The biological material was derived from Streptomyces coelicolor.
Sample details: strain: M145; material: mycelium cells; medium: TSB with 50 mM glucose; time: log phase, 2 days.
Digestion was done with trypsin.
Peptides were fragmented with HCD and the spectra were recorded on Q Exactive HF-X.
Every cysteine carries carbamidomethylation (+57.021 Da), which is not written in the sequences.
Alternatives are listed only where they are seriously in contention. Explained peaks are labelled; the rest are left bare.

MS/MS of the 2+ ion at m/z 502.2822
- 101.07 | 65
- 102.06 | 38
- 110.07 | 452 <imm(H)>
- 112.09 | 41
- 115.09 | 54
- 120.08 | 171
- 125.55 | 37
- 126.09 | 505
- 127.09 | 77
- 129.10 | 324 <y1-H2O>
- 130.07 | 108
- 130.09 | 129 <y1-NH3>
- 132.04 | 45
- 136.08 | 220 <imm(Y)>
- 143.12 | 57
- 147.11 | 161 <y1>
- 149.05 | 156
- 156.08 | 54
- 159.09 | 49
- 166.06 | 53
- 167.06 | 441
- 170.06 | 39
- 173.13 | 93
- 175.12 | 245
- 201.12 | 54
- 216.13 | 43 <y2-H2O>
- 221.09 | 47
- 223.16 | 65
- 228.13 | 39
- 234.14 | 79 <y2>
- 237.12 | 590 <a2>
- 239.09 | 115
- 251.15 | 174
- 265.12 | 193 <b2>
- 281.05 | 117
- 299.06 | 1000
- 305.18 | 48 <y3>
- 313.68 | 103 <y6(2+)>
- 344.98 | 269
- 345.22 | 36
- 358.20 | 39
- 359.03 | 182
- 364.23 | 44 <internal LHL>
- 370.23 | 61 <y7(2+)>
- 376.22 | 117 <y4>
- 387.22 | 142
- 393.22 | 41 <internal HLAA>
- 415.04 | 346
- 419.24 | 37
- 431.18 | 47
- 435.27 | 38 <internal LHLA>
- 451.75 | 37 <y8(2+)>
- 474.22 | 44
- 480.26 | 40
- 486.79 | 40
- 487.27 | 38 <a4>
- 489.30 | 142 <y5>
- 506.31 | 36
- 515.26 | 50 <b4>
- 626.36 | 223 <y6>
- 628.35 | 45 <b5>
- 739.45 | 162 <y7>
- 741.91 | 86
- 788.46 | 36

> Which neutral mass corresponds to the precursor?
Result 1002.550 Da; calc: (m/z − 1.00728) × 2.

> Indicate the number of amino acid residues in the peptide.
Number of residues: 9.

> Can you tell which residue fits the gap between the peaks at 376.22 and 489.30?
They sit 113.08 apart, and that matches leucine or isoleucine (L/I) (residue mass 113.08).

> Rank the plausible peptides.
TYLHLAASK, probability 99%